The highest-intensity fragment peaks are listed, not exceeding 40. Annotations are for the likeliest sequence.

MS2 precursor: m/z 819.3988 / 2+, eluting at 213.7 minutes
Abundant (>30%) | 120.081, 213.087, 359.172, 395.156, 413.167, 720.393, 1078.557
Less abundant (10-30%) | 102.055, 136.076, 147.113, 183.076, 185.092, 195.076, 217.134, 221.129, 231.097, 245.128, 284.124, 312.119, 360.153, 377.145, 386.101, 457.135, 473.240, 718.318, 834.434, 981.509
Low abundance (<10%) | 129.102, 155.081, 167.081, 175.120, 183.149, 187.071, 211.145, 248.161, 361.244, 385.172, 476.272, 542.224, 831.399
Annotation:
147.113 → y1 +K
248.161 → y2 +T
361.244 → y3 +L
476.272 → y4 +D
720.393 → y6 +PF
834.434 → y7 +N
981.509 → y8 +F
1078.557 → y9 +P
183.076 → b2 +[-17.0265]-QA
312.119 → b3 +E
413.167 → b4 +T
129.102 → y1-H2O
395.156 → b4-H2O
542.224 → b5-H2O
155.081 → a2
284.124 → a3
385.172 → a4
213.087 → int. ET-H2O
217.134 → int. FP-CO
231.097 → int. ET
245.128 → int. FP
359.172 → int. PFN
360.153 → int. PFD
473.240 → int. PFDL
718.318 → int. PFNPFD
102.055 → imm. E
120.081 → imm. F
Call: [-17.0265]-QAETFPFNPFDLTK
P(correct): 99%
Molecular formula: C78H108N16O23
Calculated monoisotopic mass: 1636.7773 Da
Precursor mass error: +3.5 ppm
Protein match: Catalase (CAT, P04040)
Organism: Homo sapiens
Precursor neutral mass: 1636.783 Da
Order taken from the database: Q1-A2, P9-F10

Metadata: The sample comes from Homo sapiens. Sample details: material: breast tumour tissue (FFPE) spiked with super-SILAC mix. For these spectra the fragmentation method was HCD.